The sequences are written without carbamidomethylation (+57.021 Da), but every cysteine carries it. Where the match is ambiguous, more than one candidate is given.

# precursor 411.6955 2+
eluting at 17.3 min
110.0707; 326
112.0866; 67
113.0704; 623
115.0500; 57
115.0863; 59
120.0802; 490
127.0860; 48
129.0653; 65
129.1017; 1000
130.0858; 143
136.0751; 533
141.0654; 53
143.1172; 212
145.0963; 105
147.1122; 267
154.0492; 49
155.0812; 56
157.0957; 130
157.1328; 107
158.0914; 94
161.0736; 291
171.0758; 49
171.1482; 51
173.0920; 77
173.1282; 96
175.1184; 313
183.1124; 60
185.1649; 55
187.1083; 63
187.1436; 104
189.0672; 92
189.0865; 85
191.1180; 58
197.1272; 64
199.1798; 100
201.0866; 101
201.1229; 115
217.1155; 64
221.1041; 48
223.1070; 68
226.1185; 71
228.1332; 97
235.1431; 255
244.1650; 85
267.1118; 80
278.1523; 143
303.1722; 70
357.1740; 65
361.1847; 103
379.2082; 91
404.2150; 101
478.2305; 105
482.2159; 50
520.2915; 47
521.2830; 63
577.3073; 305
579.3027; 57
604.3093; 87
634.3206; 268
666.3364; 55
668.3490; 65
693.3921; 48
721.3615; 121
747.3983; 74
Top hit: GMGVAEMK (confidence 85%)
Calculated monoisotopic mass: 821.3775 Da
Intensity explained: 26%
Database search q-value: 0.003
Precursor neutral mass: 821.376 Da
Order not fixed by the main ion series: G1-M2, G3-V4, A5-E6
Peak identities: 129.1017 [y1-H2O], 130.0858 [y1-NH3], 147.1122 [y1], 161.0736 [a2], 189.0672 [b2], 278.1523 [y2], 478.2305 [y4], 634.3206 [y6]

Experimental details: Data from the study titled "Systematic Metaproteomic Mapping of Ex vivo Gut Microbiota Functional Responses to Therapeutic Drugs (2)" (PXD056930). Experimental condition: organism: human gut metagenome; material: feces (ex vivo cultured gut microbiota). Proteins were subjected to digestion with trypsin. Instrument used: Orbitrap Exploris 480. Fragmentation used: HCD.